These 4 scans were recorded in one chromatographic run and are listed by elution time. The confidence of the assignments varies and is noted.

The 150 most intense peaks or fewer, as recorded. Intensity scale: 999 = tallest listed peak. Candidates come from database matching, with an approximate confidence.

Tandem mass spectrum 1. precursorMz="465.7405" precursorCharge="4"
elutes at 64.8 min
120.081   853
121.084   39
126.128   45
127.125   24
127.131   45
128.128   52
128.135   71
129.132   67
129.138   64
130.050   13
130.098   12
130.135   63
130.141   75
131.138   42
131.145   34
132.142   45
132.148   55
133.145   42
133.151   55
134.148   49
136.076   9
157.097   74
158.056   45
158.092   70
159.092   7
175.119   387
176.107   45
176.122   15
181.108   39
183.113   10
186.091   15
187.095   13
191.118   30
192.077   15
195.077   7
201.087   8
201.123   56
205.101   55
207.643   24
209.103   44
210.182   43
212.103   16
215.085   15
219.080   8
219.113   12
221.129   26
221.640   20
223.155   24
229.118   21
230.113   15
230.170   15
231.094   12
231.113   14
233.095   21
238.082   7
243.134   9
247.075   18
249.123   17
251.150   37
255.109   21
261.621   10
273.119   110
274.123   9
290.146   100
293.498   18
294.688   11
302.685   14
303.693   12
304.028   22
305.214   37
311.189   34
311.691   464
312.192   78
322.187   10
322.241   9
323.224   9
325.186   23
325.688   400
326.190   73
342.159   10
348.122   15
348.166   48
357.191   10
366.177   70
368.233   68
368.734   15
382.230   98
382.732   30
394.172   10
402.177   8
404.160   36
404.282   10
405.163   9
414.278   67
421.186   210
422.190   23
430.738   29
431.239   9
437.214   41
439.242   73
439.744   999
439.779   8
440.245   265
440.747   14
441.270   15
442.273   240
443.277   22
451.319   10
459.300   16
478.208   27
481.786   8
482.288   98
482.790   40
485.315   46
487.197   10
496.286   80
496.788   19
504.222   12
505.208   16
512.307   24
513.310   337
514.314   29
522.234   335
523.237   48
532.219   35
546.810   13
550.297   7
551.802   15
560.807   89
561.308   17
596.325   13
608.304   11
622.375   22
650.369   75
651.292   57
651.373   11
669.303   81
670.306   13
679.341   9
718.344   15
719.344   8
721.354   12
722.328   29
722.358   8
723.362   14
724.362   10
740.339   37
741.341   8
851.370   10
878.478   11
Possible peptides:
#1 (+304.21)-HAHLDIEAFTMDR [99%]
Matched intensity: 80%
Cleavages seen: 12 of 12
Observed mass: 1858.933 Da
Ion assignments:
120.081  Imm-F
121.084  Imm-F iso1
126.128  reporter
127.125  reporter
127.131  reporter
128.128  reporter
128.135  reporter
129.132  reporter
129.138  reporter
130.135  reporter
130.141  reporter
131.138  reporter
131.145  reporter
132.142  reporter
132.148  reporter
133.145  reporter
133.151  reporter
134.148  reporter
158.092  y1-NH3+
175.119  y1+
176.122  y1+ iso1
181.108  int(AH-CO)
191.118  int(AF-CO)
201.087  int(EA)
201.123  int(LD-CO)
205.101  int(TM-CO)
209.103  int(AH)
215.085  int(TM-H2O)
219.080  int(MD-CO)
219.113  int(AF)
221.129  int(FT-CO)
221.640  b1++
223.155  int(HL-CO)
229.118  int(LD)
231.113  int(FT-H2O)
233.095  int(TM)
243.134  int(IE)
247.075  int(MD)
249.123  int(FT)
251.150  int(HL)
261.621  y4++
273.119  y2-NH3+
274.123  y2-NH3+ iso1
290.146  y2+
293.498  b5+++
305.214  whole tag
322.187  int(AHL)
325.688  b3++
326.190  b3++ iso1
348.122  int(TMD)
366.177  int(HLD)
382.230  b4++
382.732  b4++ iso1
404.160  y3-NH3+
405.163  y3-NH3+ iso1
414.278  a1+
421.186  y3+
422.190  y3+ iso1
430.738  b5-H2O++
431.239  b5-H2O++ iso1
437.214  int(AHLD)
439.744  b5++
440.245  b5++ iso1
440.747  b5++ iso2
442.273  b1+
443.277  b1+ iso1
485.315  a2+
496.286  b6++
496.788  b6++ iso1
504.222  y4-H2O+
505.208  y4-NH3+
513.310  b2+
514.314  b2+ iso1
522.234  y4+
523.237  y4+ iso1
551.802  b7-H2O++
560.807  b7++
561.308  b7++ iso1
596.325  b8++
622.375  a3+
650.369  b3+
651.292  y5-H2O+
651.373  b3+ iso1
669.303  y5+
670.306  y5+ iso1
722.328  y6-H2O+
740.339  y6+
741.341  y6+ iso1
851.370  y7-H2O+
878.478  b5+

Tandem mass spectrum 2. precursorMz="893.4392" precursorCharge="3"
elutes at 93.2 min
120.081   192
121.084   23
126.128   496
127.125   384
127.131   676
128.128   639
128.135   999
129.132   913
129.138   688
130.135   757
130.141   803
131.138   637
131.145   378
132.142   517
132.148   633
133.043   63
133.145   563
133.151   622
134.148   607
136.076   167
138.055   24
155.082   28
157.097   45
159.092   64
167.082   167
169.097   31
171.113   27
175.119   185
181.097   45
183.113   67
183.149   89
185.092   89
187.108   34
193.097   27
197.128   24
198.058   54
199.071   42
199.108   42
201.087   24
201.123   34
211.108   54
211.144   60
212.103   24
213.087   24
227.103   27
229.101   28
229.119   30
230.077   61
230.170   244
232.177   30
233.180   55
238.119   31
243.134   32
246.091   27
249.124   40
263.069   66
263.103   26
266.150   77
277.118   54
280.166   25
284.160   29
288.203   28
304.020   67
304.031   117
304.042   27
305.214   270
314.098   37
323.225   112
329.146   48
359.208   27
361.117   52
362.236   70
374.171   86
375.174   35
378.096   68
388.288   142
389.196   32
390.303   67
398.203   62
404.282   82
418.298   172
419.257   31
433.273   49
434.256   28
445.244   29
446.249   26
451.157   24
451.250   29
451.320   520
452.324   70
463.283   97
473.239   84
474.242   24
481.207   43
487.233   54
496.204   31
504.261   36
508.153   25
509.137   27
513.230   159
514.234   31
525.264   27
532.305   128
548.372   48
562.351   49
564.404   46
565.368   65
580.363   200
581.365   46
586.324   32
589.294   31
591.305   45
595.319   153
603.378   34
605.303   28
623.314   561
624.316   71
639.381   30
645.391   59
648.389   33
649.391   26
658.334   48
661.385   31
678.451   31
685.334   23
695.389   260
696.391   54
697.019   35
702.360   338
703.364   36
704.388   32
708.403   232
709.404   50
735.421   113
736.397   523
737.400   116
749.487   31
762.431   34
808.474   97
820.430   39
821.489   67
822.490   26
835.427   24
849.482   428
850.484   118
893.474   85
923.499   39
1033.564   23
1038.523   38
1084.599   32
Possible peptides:
#1 (+304.21)-GTC(+57.02)ILPSVNDMM(+15.99)DDIDEK(+304.21) selected as M+1 [55%]
#2 (+304.21)-GTC(+57.02)ILPSVNDM(+15.99)MDDIDEK(+304.21) selected as M+1 [40%]
Observed mass: 2677.296 Da (M+1 peak)
Ion assignments, taking the likeliest candidate:
126.128  reporter
127.125  reporter
127.131  reporter
128.128  reporter
128.135  reporter
129.132  reporter
129.138  reporter
130.135  reporter
130.141  reporter
131.138  reporter
131.145  reporter
132.142  reporter
132.148  reporter
133.043  Imm-C(cam)
133.145  reporter
133.151  reporter
134.148  reporter
266.150  int(PSV-H2O)
284.160  int(PSV)
305.214  whole tag
329.146  int(VND)
361.117  int(NDM)
362.236  b1+
378.096  int(M(+15.99)DD)
398.203  int(PSVN)
451.320  y1+
452.324  y1+ iso1
463.283  b2+
508.153  int(NDMM(+15.99))
509.137  int(DMM(+15.99)D)
513.230  int(PSVND)
514.234  int(PSVND) iso1
562.351  y2-H2O+
580.363  y2+
581.365  y2+ iso1
595.319  a3+
605.303  b3-H2O+
623.314  b3+
624.316  b3+ iso1
695.389  y3+
696.391  y3+ iso1
708.403  a4+
709.404  a4+ iso1
736.397  b4+
737.400  b4+ iso1
808.474  y4+
821.489  a5+
822.490  a5+ iso1
849.482  b5+
850.484  b5+ iso1
923.499  y5+
1033.564  b7+
1038.523  y6+

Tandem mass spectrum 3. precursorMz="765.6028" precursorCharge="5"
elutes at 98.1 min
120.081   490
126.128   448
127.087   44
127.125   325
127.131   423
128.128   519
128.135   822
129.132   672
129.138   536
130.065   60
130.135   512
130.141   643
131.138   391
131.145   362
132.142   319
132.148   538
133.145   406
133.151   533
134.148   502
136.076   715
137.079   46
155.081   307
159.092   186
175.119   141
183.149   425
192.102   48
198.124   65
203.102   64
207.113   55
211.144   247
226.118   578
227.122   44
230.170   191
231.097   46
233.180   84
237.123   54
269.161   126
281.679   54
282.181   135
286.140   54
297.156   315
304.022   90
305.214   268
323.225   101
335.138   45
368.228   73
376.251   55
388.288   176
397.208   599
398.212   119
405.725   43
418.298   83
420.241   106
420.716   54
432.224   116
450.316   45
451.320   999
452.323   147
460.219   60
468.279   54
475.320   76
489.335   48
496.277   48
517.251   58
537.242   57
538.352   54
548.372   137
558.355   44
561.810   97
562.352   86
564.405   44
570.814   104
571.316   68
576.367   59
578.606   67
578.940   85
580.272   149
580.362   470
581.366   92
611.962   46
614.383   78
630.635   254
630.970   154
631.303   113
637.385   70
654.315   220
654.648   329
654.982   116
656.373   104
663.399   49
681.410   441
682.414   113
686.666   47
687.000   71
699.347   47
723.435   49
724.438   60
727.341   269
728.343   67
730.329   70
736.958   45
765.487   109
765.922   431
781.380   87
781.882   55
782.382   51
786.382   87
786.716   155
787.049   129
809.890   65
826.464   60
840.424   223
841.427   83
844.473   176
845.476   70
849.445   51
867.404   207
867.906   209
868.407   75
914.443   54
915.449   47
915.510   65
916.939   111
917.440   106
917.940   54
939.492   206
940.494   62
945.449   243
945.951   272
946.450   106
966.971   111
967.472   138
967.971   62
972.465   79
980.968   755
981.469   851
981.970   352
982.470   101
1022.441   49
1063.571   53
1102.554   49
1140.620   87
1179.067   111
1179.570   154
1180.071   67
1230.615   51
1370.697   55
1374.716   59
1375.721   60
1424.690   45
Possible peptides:
#1 (+304.21)-DC(+57.02)FIVYQGHHGDVGAPIADVILPGAAYTEK(+304.21) selected as M+2 [99%]
Matched intensity: 84%
Cleavages seen: 23 of 29
Observed mass: 3822.978 Da (M+2 peak)
Ion assignments:
120.081  Imm-F
126.128  reporter
127.087  int(PG-CO)
127.125  reporter
127.131  reporter
128.128  reporter
128.135  reporter
129.132  reporter
129.138  reporter
130.135  reporter
130.141  reporter
131.138  reporter
131.145  reporter
132.142  reporter
132.148  reporter
133.145  reporter
133.151  reporter
134.148  reporter
136.076  Imm-Y
137.079  Imm-Y iso1
155.081  int(PG)
183.149  int(PI-CO)
203.102  int(TE-CO)
211.144  int(PI)
226.118  int(GAP)
227.122  int(GAP) iso1
231.097  int(TE)
281.679  y2-H2O++
282.181  int(API)
286.140  int(ADV)
297.156  int(PGAA)
305.214  whole tag
397.208  int(PIAD)
398.212  int(PIAD) iso1
420.241  b1+
451.320  y1+
452.323  y1+ iso1
460.219  int(PGAAY)
496.277  int(PIADV)
561.810  y8-H2O++
562.352  y2-H2O+
570.814  y8++
571.316  y8++ iso1
578.606  b12+++
578.940  b12+++ iso1
580.272  b2+
580.362  y2+
581.366  y2+ iso1
630.635  b14+++
630.970  b14+++ iso1
631.303  b14+++ iso2
654.315  b15+++
654.648  b15+++ iso1
654.982  b15+++ iso2
663.399  y3-H2O+
681.410  y3+
682.414  y3+ iso1
686.666  b16+++
687.000  b16+++ iso1
699.347  a3+
727.341  b3+
728.343  b3+ iso1
781.380  b10++
781.882  b10++ iso1
782.382  b10++ iso2
786.382  b19+++
786.716  b19+++ iso1
787.049  b19+++ iso2
809.890  b11++
826.464  y13++
840.424  b4+
841.427  b4+ iso1
844.473  y4+
845.476  y4+ iso1
867.404  b12++
867.906  b12++ iso1
868.407  b12++ iso2
915.510  y5+
916.939  b13++
917.440  b13++ iso1
917.940  b13++ iso2
939.492  b5+
940.494  b5+ iso1
945.449  b14++
945.951  b14++ iso1
946.450  b14++ iso2
980.968  b15++
981.469  b15++ iso1
981.970  b15++ iso2
982.470  b15++ iso3
1102.554  b6+
1140.620  y8+
1179.067  b19++
1179.570  b19++ iso1
1180.071  b19++ iso2
1230.615  b7+
1424.690  b9+

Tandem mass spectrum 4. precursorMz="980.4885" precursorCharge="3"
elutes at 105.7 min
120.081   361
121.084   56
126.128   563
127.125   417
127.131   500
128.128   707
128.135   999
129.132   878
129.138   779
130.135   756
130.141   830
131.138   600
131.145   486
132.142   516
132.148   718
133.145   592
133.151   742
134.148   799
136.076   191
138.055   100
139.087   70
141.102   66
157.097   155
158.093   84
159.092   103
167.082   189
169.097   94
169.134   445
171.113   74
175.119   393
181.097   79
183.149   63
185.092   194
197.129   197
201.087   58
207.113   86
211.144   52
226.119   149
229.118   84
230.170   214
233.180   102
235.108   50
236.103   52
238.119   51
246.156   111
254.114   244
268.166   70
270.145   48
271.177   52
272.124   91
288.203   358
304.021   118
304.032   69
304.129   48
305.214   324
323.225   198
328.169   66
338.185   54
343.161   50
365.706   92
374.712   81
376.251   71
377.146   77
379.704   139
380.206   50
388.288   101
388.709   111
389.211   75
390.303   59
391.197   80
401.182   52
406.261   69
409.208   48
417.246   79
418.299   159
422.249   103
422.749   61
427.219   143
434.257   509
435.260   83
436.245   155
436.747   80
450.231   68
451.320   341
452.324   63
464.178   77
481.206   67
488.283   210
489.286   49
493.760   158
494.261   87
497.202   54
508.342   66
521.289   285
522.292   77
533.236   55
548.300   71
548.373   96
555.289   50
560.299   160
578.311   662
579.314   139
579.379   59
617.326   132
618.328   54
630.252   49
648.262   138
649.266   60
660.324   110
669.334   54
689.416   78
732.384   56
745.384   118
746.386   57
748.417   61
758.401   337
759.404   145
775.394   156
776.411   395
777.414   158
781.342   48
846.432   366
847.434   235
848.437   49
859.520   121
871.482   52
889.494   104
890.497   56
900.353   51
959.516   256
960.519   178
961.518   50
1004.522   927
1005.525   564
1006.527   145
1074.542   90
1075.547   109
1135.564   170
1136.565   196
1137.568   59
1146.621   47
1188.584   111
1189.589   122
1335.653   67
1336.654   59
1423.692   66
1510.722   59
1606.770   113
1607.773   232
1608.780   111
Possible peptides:
#1 (+304.21)-ESGPTLDMPVPSSFNDITQEAELR selected as M+2 [99%]
Matched intensity: 80%
Cleavages seen: 19 of 23
Observed mass: 2938.444 Da (M+2 peak)
Ion assignments:
120.081  Imm-F
121.084  Imm-F iso1
126.128  reporter
127.125  reporter
127.131  reporter
128.128  reporter
128.135  reporter
129.132  reporter
129.138  reporter
130.135  reporter
130.141  reporter
131.138  reporter
131.145  reporter
132.142  reporter
132.148  reporter
133.145  reporter
133.151  reporter
134.148  reporter
157.097  int(PS-CO)
158.093  y1-NH3+
167.082  int(PS-H2O)
169.134  int(PV-CO)
175.119  y1+
185.092  int(PS)
197.129  int(PV)
201.087  int(EA)
207.113  int(SF-CO)
229.118  int(LD)
235.108  int(SF)
254.114  int(PSS-H2O)
271.177  y2-NH3+
272.124  int(PSS)
288.203  y2+
305.214  whole tag
328.169  int(MPV)
343.161  int(NDI)
377.146  int(FND)
406.261  a1+
417.246  y3+
427.219  int(PTLD)
434.257  b1+
435.260  b1+ iso1
464.178  int(SFND)
488.283  y4+
489.286  y4+ iso1
521.289  b2+
522.292  b2+ iso1
533.236  int(PSSFN)
560.299  b3-H2O+
578.311  b3+
579.314  b3+ iso1
617.326  y5+
618.328  y5+ iso1
648.262  int(PSSFND)
649.266  int(PSSFND) iso1
745.384  y6+
746.386  y6+ iso1
748.417  a5+
758.401  b5-H2O+
759.404  b5-H2O+ iso1
776.411  b5+
777.414  b5+ iso1
846.432  y7+
847.434  y7+ iso1
848.437  y7+ iso2
871.482  b6-H2O+
889.494  b6+
890.497  b6+ iso1
959.516  y8+
960.519  y8+ iso1
961.518  y8+ iso2
1004.522  b7+
1005.525  b7+ iso1
1006.527  b7+ iso2
1074.542  y9+
1075.547  y9+ iso1
1135.564  b8+
1136.565  b8+ iso1
1137.568  b8+ iso2
1188.584  y10+
1189.589  y10+ iso1
1335.653  y11+
1336.654  y11+ iso1
1606.770  y14+
1607.773  y14+ iso1
1608.780  y14+ iso2

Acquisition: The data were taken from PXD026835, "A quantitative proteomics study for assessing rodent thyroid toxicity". Sample species: Rattus norvegicus. Tissue lysed in RIPA buffer with inhibitors; SP3 digestion with trypsin; TMTpro 16-plex labelling; two fractions; nano-LC (UltiMate 3000, NanoMate ESI) on Q Exactive HF, top-15 data-dependent acquisition. The sample: strain: Wistar (RjHan:WI), male; material: liver; fraction: 2. Cleavage enzyme: trypsin. Mass spectrometer: Q Exactive HF. Fragmentation method: HCD.